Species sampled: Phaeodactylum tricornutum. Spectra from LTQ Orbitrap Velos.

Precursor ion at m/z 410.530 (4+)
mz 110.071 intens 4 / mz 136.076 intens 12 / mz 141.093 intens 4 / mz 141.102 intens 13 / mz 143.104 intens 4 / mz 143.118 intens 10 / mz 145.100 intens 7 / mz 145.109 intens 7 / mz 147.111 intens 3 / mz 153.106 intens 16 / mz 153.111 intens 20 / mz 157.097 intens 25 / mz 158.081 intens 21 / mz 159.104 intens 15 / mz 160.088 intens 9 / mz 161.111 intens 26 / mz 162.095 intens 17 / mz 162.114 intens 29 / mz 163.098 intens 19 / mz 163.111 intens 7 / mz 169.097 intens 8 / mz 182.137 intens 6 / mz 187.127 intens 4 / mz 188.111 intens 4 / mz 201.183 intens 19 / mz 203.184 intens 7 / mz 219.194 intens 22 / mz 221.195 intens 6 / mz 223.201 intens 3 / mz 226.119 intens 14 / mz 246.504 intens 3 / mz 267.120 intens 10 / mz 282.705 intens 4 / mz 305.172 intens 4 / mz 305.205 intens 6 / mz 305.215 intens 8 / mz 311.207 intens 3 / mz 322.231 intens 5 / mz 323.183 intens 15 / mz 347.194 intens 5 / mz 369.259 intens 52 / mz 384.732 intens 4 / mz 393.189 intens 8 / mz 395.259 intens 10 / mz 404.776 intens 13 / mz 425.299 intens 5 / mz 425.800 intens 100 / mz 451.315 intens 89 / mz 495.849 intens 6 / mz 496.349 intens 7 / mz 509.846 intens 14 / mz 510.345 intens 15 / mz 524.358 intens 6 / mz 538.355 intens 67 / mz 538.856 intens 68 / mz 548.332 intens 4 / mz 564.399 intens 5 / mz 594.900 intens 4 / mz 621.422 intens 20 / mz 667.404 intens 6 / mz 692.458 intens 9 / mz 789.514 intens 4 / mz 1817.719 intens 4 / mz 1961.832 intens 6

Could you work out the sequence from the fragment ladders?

Precursor m/z = 410.530, charge = 4+, neutral mass = 1638.091 Da.

From the C-terminus, the y series, with water plus one proton (19.018) as its origin:
y1 451.315: +432.297 = K(+304.21)
y2 564.399: +113.084 = L/I
y3 621.422: +57.023 = G
y4 692.458: +71.036 = A
y5 789.514: +97.056 = P
The gap from the last y ion to the whole peptide (MH+) is 849.58, which corresponds to a gap consistent with K(+304.21) + L/I, after taking off the terminal +304.21

Together the steps give [849.58]PAGLK[iTRAQ8plex], with each open stretch written as its mass. Leu and Ile weigh the same, so both are written L.

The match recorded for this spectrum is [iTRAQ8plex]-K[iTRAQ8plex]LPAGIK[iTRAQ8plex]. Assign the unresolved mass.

- [iTRAQ8plex]-K[iTRAQ8plex]L: calculated 849.590, observed 849.58
Total: 1638.096 Da calculated, 1638.091 Da from the precursor.

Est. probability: 0.99
Ions assigned: 141.102 internal PA-CO | 169.097 internal PA | 226.119 internal PAG | 282.705 y2++ | 305.215 cleaved tag | 369.259 b1++ | 395.259 y5++ | 425.800 b2++ | 451.315 y1 | 509.846 b4++ | 510.345 b4++ isotope | 538.355 b5++ | 538.856 b5++ isotope | 564.399 y2 | 594.900 b6++ | 621.422 y3 | 692.458 y4 | 789.514 y5